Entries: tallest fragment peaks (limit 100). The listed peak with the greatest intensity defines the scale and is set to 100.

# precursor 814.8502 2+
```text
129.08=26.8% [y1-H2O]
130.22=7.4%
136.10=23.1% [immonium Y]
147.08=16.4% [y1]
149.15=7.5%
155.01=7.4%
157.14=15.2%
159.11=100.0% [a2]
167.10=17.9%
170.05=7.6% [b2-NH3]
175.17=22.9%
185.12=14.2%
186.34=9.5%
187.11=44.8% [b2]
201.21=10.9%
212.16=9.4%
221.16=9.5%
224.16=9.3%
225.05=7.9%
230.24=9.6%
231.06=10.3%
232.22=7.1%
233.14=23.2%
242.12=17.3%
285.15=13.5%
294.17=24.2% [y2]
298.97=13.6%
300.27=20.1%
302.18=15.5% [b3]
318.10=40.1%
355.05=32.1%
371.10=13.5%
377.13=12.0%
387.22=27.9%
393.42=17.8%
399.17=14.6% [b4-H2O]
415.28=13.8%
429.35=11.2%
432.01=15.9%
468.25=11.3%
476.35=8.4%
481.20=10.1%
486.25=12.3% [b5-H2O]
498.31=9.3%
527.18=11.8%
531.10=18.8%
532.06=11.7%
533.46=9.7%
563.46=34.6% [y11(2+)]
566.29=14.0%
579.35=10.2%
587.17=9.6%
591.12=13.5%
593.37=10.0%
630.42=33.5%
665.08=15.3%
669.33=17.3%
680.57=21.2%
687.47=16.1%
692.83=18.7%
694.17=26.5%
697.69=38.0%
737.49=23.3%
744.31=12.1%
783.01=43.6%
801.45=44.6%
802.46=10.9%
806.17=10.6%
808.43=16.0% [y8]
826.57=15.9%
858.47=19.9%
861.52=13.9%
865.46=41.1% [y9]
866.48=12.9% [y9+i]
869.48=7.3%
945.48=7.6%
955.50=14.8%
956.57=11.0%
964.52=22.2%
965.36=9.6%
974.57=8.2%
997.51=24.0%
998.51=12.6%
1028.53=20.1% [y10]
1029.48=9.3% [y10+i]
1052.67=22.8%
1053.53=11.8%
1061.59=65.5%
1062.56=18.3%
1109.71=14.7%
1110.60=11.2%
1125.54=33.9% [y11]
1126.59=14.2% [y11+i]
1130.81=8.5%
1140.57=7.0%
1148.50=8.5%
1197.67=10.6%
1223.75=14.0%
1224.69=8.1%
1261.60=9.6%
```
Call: SVDDSPYGGGPGM(ox)VM(ox)K
Posterior probability: 99%
Molecular formula: C67H105N17O26S2
Share of listed intensity explained: 26%
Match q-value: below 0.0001
Observed mass: 1627.686 Da
Order not shown by the fragments: S1-V2, D4-S5, G9-V14

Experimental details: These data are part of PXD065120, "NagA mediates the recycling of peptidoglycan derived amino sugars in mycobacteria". Organism(s): Mycolicibacterium smegmatis. Sample conditions: material: whole cells; medium: Middlebrook 7H9; time: mid-exponential phase (OD600 0.8); genotype: wild type. enzyme=trypsin. Instrument used: Orbitrap Fusion. Fragment m/z values are accurate only to about 0.5.